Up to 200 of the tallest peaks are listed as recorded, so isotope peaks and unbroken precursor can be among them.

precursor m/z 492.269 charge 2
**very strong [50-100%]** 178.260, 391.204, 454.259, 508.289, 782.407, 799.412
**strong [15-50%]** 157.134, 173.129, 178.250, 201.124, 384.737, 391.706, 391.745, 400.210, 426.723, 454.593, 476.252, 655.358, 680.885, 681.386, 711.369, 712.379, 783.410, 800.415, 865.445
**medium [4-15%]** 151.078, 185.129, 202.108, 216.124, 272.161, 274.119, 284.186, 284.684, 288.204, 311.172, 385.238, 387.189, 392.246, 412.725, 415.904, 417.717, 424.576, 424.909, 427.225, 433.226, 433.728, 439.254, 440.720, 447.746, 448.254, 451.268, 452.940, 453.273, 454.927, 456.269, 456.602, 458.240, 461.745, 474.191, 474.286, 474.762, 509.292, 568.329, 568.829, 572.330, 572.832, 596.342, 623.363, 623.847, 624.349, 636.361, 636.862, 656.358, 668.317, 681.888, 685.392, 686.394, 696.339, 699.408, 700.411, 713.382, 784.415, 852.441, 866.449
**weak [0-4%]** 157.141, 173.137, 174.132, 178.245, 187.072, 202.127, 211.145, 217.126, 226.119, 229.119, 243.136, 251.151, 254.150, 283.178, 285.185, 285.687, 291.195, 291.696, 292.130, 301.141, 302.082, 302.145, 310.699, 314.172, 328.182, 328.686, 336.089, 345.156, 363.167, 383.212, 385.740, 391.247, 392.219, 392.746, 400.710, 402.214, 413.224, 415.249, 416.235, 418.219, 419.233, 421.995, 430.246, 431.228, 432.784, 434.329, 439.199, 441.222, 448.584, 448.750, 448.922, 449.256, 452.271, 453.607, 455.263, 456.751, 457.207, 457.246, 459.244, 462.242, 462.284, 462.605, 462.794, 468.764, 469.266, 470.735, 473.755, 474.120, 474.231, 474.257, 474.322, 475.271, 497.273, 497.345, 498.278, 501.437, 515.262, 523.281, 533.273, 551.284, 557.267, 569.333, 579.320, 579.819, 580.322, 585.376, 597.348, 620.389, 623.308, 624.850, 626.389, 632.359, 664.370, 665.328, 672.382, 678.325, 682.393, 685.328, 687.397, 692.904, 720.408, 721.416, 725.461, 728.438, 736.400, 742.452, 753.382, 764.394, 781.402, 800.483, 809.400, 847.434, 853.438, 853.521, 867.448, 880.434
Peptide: ALSGFGYRL
Match confidence: 0.99
Next best: -
Molecular formula: C46H70N12O12
Backbone bonds with an ion: 8 of 8
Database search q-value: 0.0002
Taxon: Homo sapiens
Explained peaks:
799.412: y7
508.289: y4
391.204: y7-H2O 2+
712.379: y6
800.415: y7 isotope
400.210: y7 2+
655.358: y5
391.706: y7-H2O 2+ isotope
476.252: b5
157.134: a2
426.723: b8 2+
458.240: b5-H2O
272.161: b3
509.292: y4 isotope
417.717: b8-H2O 2+
185.129: b2
451.268: y3
852.441: b8
448.254: a5
274.119: int SGF-H2O
311.172: b4-H2O
288.204: y2
713.382: y6 isotope
427.225: b8 2+ isotope
447.746: y8-H2O 2+
696.339: b7
656.358: y5 isotope
400.710: y7 2+ isotope
533.273: b6
781.402: y7-H2O
515.262: b6-H2O
328.182: y5 2+
678.325: b7-H2O
418.219: b8-H2O 2+ isotope
853.438: b8 isotope
456.751: y8 2+
459.244: b5-H2O isotope
254.150: b3-H2O
292.130: int SGF
452.271: y3 isotope
328.686: y5 2+ isotope
Probably co-isolated: SLADVHIEV (2+, m/z 491.76): b2 201.124, b4 387.189, y4 497.273, y5 596.342, y6 711.369, b7 736.400, y7 782.407, b8 865.445

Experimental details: The sample was sourced from Homo sapiens. Conditions of this sample: material: brain tumor tissue; clinical group: medulloblastoma; extract: HLA class I immunoprecipitation (W6/32). No digest: the peptides were measured without adding a protease. How were the spectra acquired? On Orbitrap Fusion Lumos, using CID.